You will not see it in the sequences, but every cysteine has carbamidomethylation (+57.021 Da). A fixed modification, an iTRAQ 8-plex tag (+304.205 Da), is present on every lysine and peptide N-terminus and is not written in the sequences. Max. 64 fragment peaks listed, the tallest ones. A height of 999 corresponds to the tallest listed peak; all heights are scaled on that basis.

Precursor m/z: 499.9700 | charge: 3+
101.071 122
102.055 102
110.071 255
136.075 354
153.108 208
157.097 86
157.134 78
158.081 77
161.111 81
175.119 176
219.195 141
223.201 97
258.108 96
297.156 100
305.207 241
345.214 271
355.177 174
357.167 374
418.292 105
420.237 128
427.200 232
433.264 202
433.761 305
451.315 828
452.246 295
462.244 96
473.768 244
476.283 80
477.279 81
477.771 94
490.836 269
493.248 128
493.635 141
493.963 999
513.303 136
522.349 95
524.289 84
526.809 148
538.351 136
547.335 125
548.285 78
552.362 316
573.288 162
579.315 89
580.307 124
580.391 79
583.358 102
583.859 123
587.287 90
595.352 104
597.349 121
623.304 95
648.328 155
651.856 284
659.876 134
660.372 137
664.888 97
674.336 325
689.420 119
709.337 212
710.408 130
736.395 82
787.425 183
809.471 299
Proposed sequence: LEYVHTK, probability 0.99
Molecular formula: C55[13C]14H112N16[15N]2O18
Mass error: +4.6 ppm
Explained intensity: 36%
Observed mass: 1496.888 Da
Order taken from the database: Y3-V4
Peak identities:
m/z 451.315: y1
m/z 552.362: y2
m/z 689.420: y3
m/z 345.214: y3 2+
m/z 476.283: y5 2+
m/z 418.292: b1
m/z 547.335: b2
m/z 809.471: b4
m/z 473.768: b5 2+
m/z 524.289: b6 2+
m/z 493.963: prec-H2O 3+
m/z 102.055: immonium E
m/z 110.071: immonium H
m/z 136.075: immonium Y

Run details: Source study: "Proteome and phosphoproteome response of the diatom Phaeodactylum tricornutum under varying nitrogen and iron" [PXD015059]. The sample material stems from Phaeodactylum tricornutum. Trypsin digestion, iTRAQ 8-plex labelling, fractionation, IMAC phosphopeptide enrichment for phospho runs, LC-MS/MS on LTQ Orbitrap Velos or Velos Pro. Sample details: material: cells. Peptides were generated by digestion with trypsin. Acquired on LTQ Orbitrap Velos.